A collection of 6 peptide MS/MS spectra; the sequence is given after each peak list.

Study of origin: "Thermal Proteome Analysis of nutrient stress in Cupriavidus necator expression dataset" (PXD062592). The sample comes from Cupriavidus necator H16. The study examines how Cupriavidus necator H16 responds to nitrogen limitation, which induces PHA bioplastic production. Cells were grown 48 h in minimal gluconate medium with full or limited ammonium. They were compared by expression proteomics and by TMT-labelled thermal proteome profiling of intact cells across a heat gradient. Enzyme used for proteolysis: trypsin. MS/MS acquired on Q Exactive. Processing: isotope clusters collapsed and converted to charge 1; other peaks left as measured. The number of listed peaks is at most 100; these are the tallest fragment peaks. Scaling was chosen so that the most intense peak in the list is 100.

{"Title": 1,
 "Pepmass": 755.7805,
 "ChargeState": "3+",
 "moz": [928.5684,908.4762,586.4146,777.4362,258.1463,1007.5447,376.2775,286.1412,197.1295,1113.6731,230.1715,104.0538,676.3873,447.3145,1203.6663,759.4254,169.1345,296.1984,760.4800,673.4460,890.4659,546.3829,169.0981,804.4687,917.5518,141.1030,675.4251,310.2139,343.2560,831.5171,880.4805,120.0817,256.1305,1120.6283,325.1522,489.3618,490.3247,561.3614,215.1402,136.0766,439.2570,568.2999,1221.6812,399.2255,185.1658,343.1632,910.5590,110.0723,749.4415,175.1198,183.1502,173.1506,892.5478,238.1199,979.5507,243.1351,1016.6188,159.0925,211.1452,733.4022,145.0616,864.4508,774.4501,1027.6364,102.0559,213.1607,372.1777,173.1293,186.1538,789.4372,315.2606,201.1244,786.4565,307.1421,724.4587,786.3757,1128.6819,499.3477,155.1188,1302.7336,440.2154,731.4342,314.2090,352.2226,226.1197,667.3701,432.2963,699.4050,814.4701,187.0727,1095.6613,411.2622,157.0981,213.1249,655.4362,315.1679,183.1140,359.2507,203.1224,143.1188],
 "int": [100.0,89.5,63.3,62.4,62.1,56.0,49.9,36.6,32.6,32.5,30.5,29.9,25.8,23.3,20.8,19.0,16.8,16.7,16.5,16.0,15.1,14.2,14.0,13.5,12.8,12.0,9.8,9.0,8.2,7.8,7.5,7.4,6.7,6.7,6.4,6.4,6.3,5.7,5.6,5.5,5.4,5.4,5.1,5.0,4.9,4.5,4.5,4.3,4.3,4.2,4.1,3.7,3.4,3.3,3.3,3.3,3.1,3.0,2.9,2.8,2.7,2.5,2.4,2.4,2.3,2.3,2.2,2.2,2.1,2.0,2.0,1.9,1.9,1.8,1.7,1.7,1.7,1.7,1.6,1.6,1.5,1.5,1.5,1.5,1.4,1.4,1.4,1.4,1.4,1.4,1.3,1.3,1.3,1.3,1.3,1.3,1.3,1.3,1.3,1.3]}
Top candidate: [+229.1629]-LFADTMVITVP[+15.9949]ASSPIK[+229.1629] via the M+1 peak
How sure: fairly confident
Peak annotations: {"imm. M": 104.0538, "imm. F": 120.0817, "internal TV-CO": 173.1293, "internal TV-H2O": 183.1140, "internal PI-CO": 183.1502, "internal VI-CO": 185.1658, "internal AD": 187.0727, "internal IT-H2O": 197.1295, "internal TV": 201.1244, "internal PI": 211.1452, "internal VP[+15.9949]": 213.1249, "internal VI": 213.1607, "internal IT": 215.1402, "cleaved tag": 230.1715, "internal VIT-H2O": 296.1984, "internal VIT": 314.2090, "a1+": 315.2606, "internal ASSP": 343.1632, "b1+": 343.2560, "y1-NH3+": 359.2507, "y1+": 376.2775, "y2+": 489.3618, "b2+": 490.3247, "b3+": 561.3614, "y3+": 586.4146, "y4-H2O+": 655.4362, "y4+": 673.4460, "b4+": 676.3873, "precursor-H2O+++": 749.4415, "b5-H2O+": 759.4254, "y5+": 760.4800, "b5+": 777.4362, "y13-NH3++": 786.4565, "y6+": 831.5171, "a6+": 880.4805, "b6-H2O+": 890.4659, "b6+": 908.4762, "a7+": 979.5507, "b7+": 1007.5447, "b8+": 1120.6283, "b9-H2O+": 1203.6663, "b9+": 1221.6812, "b10-H2O+": 1302.7336}

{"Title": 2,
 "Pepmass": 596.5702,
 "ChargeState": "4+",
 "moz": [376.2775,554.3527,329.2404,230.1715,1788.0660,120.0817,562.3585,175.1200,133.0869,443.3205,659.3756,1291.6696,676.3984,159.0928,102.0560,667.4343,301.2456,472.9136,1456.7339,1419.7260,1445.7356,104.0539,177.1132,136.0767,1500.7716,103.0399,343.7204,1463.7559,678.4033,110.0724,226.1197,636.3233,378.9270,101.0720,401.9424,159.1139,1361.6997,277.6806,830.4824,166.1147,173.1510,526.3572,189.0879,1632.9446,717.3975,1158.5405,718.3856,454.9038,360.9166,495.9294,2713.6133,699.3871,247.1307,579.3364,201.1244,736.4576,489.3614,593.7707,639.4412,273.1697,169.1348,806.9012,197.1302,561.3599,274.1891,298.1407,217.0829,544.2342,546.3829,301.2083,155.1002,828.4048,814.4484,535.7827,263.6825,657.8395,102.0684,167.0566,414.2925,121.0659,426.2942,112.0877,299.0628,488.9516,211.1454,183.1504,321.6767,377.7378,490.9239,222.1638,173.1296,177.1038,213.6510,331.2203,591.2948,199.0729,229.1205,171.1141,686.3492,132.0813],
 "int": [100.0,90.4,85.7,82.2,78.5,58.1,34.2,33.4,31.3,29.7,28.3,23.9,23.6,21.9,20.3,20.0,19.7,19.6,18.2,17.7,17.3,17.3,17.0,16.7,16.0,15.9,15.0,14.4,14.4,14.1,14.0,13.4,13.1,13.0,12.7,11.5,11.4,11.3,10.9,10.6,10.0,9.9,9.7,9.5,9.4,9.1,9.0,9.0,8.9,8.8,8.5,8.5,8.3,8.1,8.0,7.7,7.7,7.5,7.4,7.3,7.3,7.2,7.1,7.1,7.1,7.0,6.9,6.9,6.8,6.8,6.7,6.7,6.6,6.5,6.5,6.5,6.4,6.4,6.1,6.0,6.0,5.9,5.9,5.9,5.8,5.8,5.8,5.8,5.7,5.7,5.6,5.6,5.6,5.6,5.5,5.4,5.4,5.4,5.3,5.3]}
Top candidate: [+229.1629]-VPQLSESVAEATMLNWK[+229.1629] with a sodium ion in place of a proton (+21.982 Da); the site is not settled
How sure: fairly confident
Peak annotations: {"imm. Q": 101.0720, "imm. E": 102.0560, "imm. M": 104.0539, "imm. W": 159.0928, "cleaved tag": 230.1715, "y2-NH3++": 273.1697, "a1+": 301.2456, "b1+": 329.2404, "y1+": 376.2775, "b2+": 426.2942, "a3+": 526.3572, "b3+": 554.3527, "y2+": 562.3585, "a4+": 639.4412, "y9++": 657.8395, "y3-NH3+": 659.3756, "b4+": 667.4343, "y3+": 676.3984, "b5-H2O+": 736.4576, "y12-NH3++": 806.9012, "b10+": 1291.6696, "b12-H2O+": 1445.7356, "b12+": 1463.7559, "y11+": 1500.7716}

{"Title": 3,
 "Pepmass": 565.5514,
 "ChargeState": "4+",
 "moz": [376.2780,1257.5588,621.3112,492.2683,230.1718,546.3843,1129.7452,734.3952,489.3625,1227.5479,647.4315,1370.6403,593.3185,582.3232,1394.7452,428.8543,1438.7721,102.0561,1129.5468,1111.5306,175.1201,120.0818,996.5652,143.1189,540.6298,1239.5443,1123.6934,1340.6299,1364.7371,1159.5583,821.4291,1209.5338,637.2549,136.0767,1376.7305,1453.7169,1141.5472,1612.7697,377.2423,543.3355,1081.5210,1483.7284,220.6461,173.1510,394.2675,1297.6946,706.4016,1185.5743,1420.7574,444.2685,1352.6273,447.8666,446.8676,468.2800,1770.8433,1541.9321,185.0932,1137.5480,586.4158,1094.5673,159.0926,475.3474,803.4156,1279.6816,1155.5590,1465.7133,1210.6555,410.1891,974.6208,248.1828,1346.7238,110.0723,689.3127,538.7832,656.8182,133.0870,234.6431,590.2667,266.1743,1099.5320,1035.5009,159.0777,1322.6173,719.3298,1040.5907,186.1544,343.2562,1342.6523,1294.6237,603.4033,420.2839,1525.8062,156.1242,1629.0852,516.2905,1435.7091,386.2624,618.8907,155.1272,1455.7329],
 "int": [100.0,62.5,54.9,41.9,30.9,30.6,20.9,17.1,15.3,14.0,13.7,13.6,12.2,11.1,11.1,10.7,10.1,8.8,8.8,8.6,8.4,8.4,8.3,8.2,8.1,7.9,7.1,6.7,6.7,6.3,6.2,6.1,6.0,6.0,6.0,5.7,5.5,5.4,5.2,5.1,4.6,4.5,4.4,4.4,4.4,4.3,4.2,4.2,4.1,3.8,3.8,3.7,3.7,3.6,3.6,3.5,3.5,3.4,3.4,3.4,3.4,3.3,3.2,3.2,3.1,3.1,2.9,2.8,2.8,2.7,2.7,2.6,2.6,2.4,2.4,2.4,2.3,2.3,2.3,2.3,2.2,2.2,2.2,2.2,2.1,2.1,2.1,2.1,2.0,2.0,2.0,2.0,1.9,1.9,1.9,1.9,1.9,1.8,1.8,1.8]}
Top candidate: [+229.1629]-FDELSPSVDLLETGIK[+229.1629] + a calcium ion in place of two protons (+37.947 Da) (site open)
How sure: fairly confident
Peak annotations: {"imm. E": 102.0561, "imm. F": 120.0818, "internal TG": 159.0777, "internal SP": 185.0932, "cleaved tag": 230.1718, "y1+": 376.2780, "b1+": 377.2423, "y2+": 489.3625, "b2+": 492.2683, "y3+": 546.3843, "a3+": 593.3185, "b3+": 621.3112, "y4+": 647.4315, "a4+": 706.4016, "b4+": 734.3952, "b5-H2O+": 803.4156, "b5+": 821.4291, "b9-H2O+": 1239.5443, "b9+": 1257.5588, "a10+": 1342.6523, "b10-H2O+": 1352.6273, "b10+": 1370.6403, "y11-H2O+": 1420.7574, "y11+": 1438.7721, "a11+": 1455.7329, "b11-H2O+": 1465.7133, "b11+": 1483.7284, "y12+": 1525.8062, "b12+": 1612.7697, "b14+": 1770.8433}

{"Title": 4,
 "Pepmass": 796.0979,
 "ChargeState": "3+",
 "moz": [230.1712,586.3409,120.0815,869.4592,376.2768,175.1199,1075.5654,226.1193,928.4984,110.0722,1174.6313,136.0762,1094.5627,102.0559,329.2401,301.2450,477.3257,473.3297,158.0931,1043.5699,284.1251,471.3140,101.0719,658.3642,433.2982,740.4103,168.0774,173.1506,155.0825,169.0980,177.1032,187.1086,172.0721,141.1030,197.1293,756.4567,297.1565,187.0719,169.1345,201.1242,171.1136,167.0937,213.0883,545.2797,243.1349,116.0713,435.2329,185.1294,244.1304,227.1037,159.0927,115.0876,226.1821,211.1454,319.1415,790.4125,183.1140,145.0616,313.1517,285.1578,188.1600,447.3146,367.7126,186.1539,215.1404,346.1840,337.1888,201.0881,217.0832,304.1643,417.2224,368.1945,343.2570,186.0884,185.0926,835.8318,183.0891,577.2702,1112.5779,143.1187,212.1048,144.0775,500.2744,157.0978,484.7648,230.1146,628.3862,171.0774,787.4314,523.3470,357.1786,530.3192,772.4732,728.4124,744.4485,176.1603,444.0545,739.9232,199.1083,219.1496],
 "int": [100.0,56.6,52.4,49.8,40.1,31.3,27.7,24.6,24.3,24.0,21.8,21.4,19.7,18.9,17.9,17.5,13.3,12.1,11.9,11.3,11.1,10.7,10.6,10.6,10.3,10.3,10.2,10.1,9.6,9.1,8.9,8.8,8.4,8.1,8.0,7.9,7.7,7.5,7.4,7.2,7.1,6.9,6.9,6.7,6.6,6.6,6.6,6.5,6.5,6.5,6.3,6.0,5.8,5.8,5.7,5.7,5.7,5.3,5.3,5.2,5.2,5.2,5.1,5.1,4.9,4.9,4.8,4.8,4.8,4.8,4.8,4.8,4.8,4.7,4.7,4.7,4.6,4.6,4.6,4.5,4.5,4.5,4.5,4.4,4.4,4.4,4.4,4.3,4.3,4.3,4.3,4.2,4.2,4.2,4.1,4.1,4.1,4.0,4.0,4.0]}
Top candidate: [+229.1629]-AGIDPGEVGSVVFGNVIQAGNR via the M+1 peak
How sure: confident
Peak annotations: {"imm. Q": 101.0719, "imm. E": 102.0559, "imm. F": 120.0815, "y1-NH3+": 158.0931, "y1+": 175.1199, "internal VGS-H2O": 226.1193, "cleaved tag": 230.1712, "internal VGS": 244.1304, "internal PGE": 284.1251, "internal VFG": 304.1643, "internal FGN": 319.1415, "y3+": 346.1840, "y4+": 417.2224, "b3+": 471.3140, "y5+": 545.2797, "b4+": 586.3409, "y6+": 658.3642, "b6+": 740.4103, "b7+": 869.4592, "y9+": 928.4984, "y10+": 1075.5654, "b10-H2O+": 1094.5627, "b10+": 1112.5779, "y11+": 1174.6313}

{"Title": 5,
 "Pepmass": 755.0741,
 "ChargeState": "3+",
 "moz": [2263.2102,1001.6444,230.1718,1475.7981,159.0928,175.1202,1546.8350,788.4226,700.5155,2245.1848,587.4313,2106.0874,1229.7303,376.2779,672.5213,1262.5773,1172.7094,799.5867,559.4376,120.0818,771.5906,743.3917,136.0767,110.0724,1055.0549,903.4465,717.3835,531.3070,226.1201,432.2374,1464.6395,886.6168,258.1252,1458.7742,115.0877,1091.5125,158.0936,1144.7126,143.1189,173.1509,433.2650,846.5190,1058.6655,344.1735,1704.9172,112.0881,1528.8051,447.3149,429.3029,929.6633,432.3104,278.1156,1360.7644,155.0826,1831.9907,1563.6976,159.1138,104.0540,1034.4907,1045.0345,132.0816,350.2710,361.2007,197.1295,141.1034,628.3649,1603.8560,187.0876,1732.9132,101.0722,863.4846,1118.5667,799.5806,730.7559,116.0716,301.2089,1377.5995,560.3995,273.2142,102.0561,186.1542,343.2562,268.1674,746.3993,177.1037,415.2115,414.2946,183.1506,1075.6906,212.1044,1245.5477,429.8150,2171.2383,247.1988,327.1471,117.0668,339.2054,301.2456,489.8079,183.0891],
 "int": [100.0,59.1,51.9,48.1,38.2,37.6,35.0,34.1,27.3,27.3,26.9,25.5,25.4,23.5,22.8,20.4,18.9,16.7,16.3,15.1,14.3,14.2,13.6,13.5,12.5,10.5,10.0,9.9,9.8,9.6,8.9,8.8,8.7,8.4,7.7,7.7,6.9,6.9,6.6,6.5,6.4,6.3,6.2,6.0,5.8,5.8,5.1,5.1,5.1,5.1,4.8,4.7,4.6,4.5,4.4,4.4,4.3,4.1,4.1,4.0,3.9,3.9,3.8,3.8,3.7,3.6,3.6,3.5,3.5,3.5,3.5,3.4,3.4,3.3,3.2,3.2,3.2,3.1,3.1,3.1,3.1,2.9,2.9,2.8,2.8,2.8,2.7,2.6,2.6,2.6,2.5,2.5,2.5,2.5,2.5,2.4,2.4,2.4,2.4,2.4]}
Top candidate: [+229.1629]-K[+229.1629]IVSDGNGMN[+0.9840]AWVAWR
How sure: confident
Peak annotations: {"imm. M": 104.0540, "imm. R-NH3": 112.0881, "y1-NH3+": 158.0936, "imm. W": 159.0928, "y1+": 175.1202, "cleaved tag": 230.1718, "internal AW": 258.1252, "y2-NH3+": 344.1735, "y2+": 361.2007, "y3-NH3+": 415.2115, "y3+": 432.2374, "y4+": 531.3070, "a1+": 559.4376, "b1+": 587.4313, "a2+": 672.5213, "b2+": 700.5155, "y5+": 717.3835, "a3+": 771.5906, "y6+": 788.4226, "b3+": 799.5806, "b4+": 886.6168, "y7+": 903.4465, "b5+": 1001.6444, "y8+": 1034.4907, "b6+": 1058.6655, "y9+": 1091.5125, "a7+": 1144.7126, "b7+": 1172.7094, "b8+": 1229.7303, "y11-NH3+": 1245.5477, "y11+": 1262.5773, "b9+": 1360.7644, "y12+": 1377.5995, "b10-NH3+": 1458.7742, "y13+": 1464.6395, "b10+": 1475.7981, "b11+": 1546.8350, "y14+": 1563.6976, "a12+": 1704.9172, "b12+": 1732.9132, "b13+": 1831.9907, "precursor+": 2263.2102}

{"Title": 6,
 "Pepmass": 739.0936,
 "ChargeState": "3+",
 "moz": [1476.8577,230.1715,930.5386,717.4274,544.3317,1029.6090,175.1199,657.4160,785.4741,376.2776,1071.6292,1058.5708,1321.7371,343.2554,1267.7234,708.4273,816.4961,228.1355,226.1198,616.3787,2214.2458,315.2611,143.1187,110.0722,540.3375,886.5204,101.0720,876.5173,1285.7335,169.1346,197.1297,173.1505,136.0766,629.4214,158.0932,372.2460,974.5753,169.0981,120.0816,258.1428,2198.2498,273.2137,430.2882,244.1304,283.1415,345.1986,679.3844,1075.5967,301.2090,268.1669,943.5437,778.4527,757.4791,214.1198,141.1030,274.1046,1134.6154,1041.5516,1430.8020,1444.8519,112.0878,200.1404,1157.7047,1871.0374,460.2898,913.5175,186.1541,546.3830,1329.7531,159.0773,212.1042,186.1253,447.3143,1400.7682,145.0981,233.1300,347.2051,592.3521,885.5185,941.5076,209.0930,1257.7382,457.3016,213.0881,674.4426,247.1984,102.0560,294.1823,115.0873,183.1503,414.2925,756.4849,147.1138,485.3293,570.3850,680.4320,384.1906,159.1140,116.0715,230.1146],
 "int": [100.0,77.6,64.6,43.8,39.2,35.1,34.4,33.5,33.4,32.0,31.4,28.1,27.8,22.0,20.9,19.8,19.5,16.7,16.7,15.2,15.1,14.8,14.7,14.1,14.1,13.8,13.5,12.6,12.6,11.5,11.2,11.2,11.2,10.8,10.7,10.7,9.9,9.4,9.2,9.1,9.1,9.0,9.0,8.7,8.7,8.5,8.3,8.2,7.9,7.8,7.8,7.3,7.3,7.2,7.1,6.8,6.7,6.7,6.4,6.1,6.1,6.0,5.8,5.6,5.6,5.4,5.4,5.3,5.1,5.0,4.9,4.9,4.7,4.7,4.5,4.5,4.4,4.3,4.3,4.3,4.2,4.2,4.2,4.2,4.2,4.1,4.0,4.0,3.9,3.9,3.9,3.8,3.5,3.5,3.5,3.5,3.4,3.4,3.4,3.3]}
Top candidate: ISNLQTGDK[+229.1629]VNVTGVLATR
How sure: fairly confident
Peak annotations: {"imm. Q": 101.0720, "imm. R-NH3": 112.0878, "y1-NH3+": 158.0932, "y1+": 175.1199, "cleaved tag": 230.1715, "internal TGD": 274.1046, "y3+": 347.2051, "y4+": 460.2898, "y6+": 616.3787, "y7+": 717.4274, "y8+": 816.4961, "y9-NH3+": 913.5175, "y9+": 930.5386, "y10+": 1029.6090, "a10+": 1257.7382, "b10-H2O+": 1267.7234, "b10+": 1285.7335}